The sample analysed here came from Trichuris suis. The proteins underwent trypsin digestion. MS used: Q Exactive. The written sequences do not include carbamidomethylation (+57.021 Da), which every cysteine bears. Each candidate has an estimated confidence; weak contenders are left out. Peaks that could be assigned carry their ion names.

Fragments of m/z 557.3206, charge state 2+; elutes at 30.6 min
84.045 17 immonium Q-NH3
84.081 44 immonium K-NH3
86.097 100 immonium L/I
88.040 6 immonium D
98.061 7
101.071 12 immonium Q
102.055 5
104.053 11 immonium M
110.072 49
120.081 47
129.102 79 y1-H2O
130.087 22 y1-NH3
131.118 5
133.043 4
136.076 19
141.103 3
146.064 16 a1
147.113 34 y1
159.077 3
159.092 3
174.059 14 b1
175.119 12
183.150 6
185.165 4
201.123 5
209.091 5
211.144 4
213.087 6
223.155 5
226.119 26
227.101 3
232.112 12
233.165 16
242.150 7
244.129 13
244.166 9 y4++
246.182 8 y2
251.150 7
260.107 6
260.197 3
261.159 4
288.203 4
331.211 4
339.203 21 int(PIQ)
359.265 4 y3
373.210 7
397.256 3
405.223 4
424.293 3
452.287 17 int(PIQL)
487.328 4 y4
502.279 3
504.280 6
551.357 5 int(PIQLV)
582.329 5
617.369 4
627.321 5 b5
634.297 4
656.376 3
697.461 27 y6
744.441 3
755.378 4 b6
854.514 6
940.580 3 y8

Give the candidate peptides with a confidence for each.
[+42.0106]-MDKPIQLVK, very high, 99%

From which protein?
Small ribosomal subunit protein eS28 (M513_05629, A0A085M8H7), residues 1 to 9.

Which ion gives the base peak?
m/z: 86.097 | Ion: immonium L/I | Description: the immonium ion of leucine or isoleucine